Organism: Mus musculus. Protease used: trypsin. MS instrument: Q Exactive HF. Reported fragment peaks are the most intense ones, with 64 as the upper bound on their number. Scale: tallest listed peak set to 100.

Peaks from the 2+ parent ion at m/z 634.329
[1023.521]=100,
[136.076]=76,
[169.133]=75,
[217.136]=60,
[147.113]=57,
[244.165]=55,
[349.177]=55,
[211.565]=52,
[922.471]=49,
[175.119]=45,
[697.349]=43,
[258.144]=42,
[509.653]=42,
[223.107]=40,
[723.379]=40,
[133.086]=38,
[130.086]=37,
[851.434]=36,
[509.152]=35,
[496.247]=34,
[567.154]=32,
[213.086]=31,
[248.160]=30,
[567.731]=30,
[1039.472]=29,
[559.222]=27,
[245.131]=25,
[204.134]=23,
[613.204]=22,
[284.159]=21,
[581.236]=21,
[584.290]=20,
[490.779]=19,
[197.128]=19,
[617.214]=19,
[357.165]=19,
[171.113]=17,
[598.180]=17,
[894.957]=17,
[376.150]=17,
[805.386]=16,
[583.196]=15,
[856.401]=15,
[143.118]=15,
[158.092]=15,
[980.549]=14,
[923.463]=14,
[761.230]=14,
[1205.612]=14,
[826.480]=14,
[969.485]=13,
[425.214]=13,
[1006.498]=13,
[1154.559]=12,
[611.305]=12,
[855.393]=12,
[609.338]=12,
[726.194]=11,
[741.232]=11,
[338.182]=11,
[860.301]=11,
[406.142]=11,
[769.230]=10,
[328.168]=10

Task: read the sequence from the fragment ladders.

The neutral mass of the precursor (m/z 634.329, 2+) is 1266.643 Da.

y ladder, read from the C-terminal end, beginning with water plus a proton (19.018):
y1 175.119: +156.101 = R
y2 338.182: +163.063 = Y
y3 425.214: +87.032 = S
y4 496.247: +71.033 = A
y5 609.338: +113.091 = L/I
y6 723.379: +114.041 = N
y7 851.434: +128.055 = Q
y8 922.471: +71.037 = A
y9 1023.521: +101.050 = T
y10 1154.559: +131.038 = M
The whole peptide (MH+) lies 113.09 above the last y ion, matching L/I

The peptide assignment is LMTAQNLASYR, for which the calculated mass is 1266.639 Da. These steps cannot tell L from I.

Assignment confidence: almost certain
Annotation: Imm-Y = 136.076, y1-NH3+ = 158.092, y1+ = 175.119, a2+ = 217.136, b2+ = 245.131, b3-H2O+ = 328.168, y2+ = 338.182, y3+ = 425.214, y4+ = 496.247, y5+ = 609.338, y6+ = 723.379, y7+ = 851.434, y8+ = 922.471, y9-NH3+ = 1006.498, y9+ = 1023.521, y10+ = 1154.559